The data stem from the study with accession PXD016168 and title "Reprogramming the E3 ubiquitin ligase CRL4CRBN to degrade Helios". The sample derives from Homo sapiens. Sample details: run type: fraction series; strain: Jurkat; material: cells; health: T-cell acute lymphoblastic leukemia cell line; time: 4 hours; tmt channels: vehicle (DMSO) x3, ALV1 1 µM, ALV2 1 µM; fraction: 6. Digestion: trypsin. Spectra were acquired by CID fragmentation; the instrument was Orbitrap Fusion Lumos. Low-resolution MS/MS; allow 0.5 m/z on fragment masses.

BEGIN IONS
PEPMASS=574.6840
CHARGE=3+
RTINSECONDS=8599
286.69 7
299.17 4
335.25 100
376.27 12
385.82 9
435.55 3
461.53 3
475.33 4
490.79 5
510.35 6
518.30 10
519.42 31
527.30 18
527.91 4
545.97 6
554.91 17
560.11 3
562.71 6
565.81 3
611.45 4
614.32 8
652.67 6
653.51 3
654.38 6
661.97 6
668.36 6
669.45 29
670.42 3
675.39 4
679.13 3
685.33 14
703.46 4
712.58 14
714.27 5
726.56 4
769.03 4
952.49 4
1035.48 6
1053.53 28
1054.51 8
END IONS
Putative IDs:
- NALTTLAGPLTPPVK[TMT6plex] (confidence 0.99)
Calculated mass: 1721.0290 Da
Bonds covered: 12 of 14
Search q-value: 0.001
Protein: Negative elongation factor A (NELFA, Q9H3P2)
Protein positions: 147-161
Protein's organism: Homo sapiens
Neutral mass: 1721.030 Da
Order not fixed by the main ion series: N1-A2, P9-L10
What each peak is: y3^2 286.69, b3 299.17, y4^2 335.25, y1 376.27, y5^2 385.82, y2 475.33, y7^2 490.79, y8-H2O^2 510.35, b11-H2O^2 518.30, y8^2 519.42, b11^2 527.30, y9^2 554.91, y10^2 611.45, b6 614.32, y11^2 661.97, b7-NH3 668.36, y4 669.45, y4 iso1 670.42, b7 685.33, y12-H2O^2 703.46, y12^2 712.58, y13^2 769.03, b10 952.49, b11 1053.53, b11 iso1 1054.51